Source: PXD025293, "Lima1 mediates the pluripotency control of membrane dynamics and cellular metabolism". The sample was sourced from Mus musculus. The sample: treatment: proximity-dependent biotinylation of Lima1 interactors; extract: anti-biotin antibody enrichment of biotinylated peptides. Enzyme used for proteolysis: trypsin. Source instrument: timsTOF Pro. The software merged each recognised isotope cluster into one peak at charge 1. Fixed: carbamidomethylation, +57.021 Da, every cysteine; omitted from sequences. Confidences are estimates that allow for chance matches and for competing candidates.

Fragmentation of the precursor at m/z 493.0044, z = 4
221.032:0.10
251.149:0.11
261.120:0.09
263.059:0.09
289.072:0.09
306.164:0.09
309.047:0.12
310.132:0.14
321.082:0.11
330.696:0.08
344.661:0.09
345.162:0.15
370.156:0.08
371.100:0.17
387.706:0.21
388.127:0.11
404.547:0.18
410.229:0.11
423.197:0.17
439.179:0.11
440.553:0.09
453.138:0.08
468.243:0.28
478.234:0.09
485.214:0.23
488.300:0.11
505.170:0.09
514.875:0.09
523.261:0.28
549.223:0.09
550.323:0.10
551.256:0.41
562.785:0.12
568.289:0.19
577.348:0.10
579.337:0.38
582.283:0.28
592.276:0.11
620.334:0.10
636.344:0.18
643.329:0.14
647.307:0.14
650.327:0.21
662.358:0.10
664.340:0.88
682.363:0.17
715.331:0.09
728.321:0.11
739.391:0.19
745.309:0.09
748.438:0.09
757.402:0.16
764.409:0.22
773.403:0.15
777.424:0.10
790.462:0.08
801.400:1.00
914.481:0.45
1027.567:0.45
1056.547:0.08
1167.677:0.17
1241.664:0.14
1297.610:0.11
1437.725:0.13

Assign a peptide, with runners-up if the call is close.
{"IHQDGIHILVNM[+15.9949]NGYTK": "99%"}

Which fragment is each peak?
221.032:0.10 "?"
251.149:0.11 "b2"
261.120:0.09 "?"
263.059:0.09 "?"
289.072:0.09 "?"
306.164:0.09 "?"
309.047:0.12 "?"
310.132:0.14 "?"
321.082:0.11 "?"
330.696:0.08 "?"
344.661:0.09 "?"
345.162:0.15 "?"
370.156:0.08 "?"
371.100:0.17 "?"
387.706:0.21 "?"
388.127:0.11 "?"
404.547:0.18 "?"
410.229:0.11 "?"
423.197:0.17 "DGIH internal"
439.179:0.11 "?"
440.553:0.09 "?"
453.138:0.08 "?"
468.243:0.28 "y4"
478.234:0.09 "?"
485.214:0.23 "?"
488.300:0.11 "?"
505.170:0.09 "?"
514.875:0.09 "?"
523.261:0.28 "a5"
549.223:0.09 "?"
550.323:0.10 "?"
551.256:0.41 "b5"
562.785:0.12 "?"
568.289:0.19 "?"
577.348:0.10 "?"
579.337:0.38 "?"
582.283:0.28 "y5"
592.276:0.11 "?"
620.334:0.10 "?"
636.344:0.18 "a6"
643.329:0.14 "?"
647.307:0.14 "b6-NH3"
650.327:0.21 "?"
662.358:0.10 "?"
664.340:0.88 "b6"
682.363:0.17 "?"
715.331:0.09 "?"
728.321:0.11 "?"
739.391:0.19 "?"
745.309:0.09 "?"
748.438:0.09 "?"
757.402:0.16 "?"
764.409:0.22 "?"
773.403:0.15 "a7"
777.424:0.10 "?"
790.462:0.08 "?"
801.400:1.00 "b7"
914.481:0.45 "b8"
1027.567:0.45 "b9"
1056.547:0.08 "?"
1167.677:0.17 "?"
1241.664:0.14 "y11-CH4SO"
1297.610:0.11 "?"
1437.725:0.13 "?"

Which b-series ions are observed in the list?
b2, b5, b6, b7, b8 and b9.

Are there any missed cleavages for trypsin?
Count: 0.